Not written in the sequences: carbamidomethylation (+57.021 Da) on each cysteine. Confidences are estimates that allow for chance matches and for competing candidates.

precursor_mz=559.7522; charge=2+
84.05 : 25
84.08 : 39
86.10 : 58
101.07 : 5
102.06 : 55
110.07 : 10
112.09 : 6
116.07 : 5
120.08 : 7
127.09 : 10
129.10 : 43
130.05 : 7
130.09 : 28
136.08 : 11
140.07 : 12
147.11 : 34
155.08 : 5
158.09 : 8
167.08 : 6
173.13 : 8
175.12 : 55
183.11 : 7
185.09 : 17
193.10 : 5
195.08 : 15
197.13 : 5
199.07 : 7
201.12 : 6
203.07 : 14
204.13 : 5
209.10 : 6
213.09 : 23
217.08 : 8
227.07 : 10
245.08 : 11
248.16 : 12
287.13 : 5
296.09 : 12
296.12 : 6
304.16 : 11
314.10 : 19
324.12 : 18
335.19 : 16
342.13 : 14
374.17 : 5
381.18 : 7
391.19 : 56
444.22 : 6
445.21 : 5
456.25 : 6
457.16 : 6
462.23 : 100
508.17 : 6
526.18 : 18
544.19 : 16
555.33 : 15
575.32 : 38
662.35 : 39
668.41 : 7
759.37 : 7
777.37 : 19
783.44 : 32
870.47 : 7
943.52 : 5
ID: [Gln->pyro-Glu]-QTEDSLASER
Estimated probability: 99%
PTMs: cyclisation to pyroglutamate on the N-terminus
Monoisotopic mass: 1117.4887 Da
Error: +1.0 ppm
Matched intensity: 64%
Bonds covered: 8 of 9
Fragment ions: 84.05 [a1], 86.10 [immonium L/I], 101.07 [immonium Q], 102.06 [immonium E], 112.09 [immonium R-NH3], 158.09 [y1-NH3], 173.13 [SL-CO internal], 175.12 [y1], 183.11 [SL-H2O internal], 185.09 [a2], 195.08 [b2-H2O], 199.07 [SE-H2O internal], 201.12 [SL internal], 203.07 [DS internal], 213.09 [b2], 217.08 [SE internal], 227.07 [ED-H2O internal], 245.08 [ED internal], 287.13 [y2-NH3], 304.16 [y2], 324.12 [b3-H2O], 342.13 [b3], 374.17 [y3-NH3], 391.19 [y3], 444.22 [y4-H2O], 445.21 [y4-NH3], 457.16 [b4], 462.23 [y4], 526.18 [b5-H2O], 544.19 [b5], 575.32 [y5], 662.35 [y6], 759.37 [y7-H2O], 777.37 [y7]

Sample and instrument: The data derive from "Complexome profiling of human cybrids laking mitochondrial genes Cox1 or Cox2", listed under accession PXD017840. The sample originates from Homo sapiens. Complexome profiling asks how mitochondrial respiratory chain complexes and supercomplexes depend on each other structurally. Conditions of this sample: run type: fraction series; strain: 143B osteosarcoma-derived cybrid; genotype: lacking mitochondrial MT-CO2 (Cox2); extract: blue-native gel slice, in-gel tryptic digest; fraction: 31. Proteins were subjected to digestion with trypsin. Acquisition: HCD on Q Exactive.